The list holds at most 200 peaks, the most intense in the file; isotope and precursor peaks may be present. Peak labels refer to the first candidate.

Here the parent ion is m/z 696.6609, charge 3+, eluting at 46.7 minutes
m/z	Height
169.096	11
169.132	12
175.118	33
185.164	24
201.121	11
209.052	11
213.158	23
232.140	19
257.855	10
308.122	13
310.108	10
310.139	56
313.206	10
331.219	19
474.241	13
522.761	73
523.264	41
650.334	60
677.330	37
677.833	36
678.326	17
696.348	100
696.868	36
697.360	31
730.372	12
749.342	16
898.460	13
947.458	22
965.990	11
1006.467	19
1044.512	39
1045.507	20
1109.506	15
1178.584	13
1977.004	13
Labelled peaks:
  175.118 y1 +R
  650.334 y6
  947.458 y9 +PAE
  474.241 y9(2+)
  1044.512 y10 +P
  522.761 y10(2+)
  677.330 y13(2+) +PPD
  169.096 internal PA
  310.139 internal PPD
  523.264 y10(2+) M+1
  677.833 y13(2+) M+1
  1045.507 y10 M+1
Best candidate: ASGFDSGLPPDPPAEPGPSHR (90%)
Matched intensity: 49%
Taxon: Nitrospira moscoviensis
Observed mass: 2086.961 Da

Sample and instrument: Origin (species): Nitrospira moscoviensis. Proteins were proteolysed with trypsin. Analysis was carried out on Q Exactive.